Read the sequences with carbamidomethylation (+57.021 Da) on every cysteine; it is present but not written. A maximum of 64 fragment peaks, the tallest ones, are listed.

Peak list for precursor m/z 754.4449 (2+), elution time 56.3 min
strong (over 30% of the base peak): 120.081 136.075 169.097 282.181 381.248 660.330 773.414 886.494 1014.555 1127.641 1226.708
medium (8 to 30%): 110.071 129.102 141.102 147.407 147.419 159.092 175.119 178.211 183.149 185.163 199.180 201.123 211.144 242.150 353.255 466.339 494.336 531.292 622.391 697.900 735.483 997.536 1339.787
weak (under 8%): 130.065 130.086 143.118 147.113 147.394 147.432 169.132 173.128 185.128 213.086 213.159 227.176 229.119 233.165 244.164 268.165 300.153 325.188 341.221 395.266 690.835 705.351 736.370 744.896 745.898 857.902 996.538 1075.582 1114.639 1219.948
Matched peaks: [(141.102, "a2"), (169.097, "b2"), (175.119, "y1"), (185.128, "internal AI"), (185.163, "internal IV-CO"), (199.180, "internal IL-CO"), (213.159, "internal IV"), (227.176, "internal IL"), (242.150, "internal LQ"), (282.181, "b3"), (341.221, "internal VLQ"), (353.255, "a4"), (381.248, "b4"), (466.339, "a5"), (494.336, "b5"), (531.292, "y4"), (622.391, "b6"), (660.330, "y5"), (773.414, "y6"), (886.494, "y7"), (996.538, "y8-H2O"), (997.536, "y8-NH3"), (1014.555, "y8"), (1127.641, "y9"), (1226.708, "y10"), (1339.787, "y11")]
Putative peptide: PAIVLQILEENIR
Match probability: 0.99
PTMs: none
Molecular formula: C68H118N18O20
Calculated mass: 1506.8770 Da
Bond coverage: 9 of 12
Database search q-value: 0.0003
Peptide ends: one end was not made by the enzyme

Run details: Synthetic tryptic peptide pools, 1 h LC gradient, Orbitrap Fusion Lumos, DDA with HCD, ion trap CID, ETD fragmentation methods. Sample details: run type: standard; material: synthetic tryptic peptide pool. Tandem mass spectra were obtained by HCD. These are synthetic peptides, not a digest.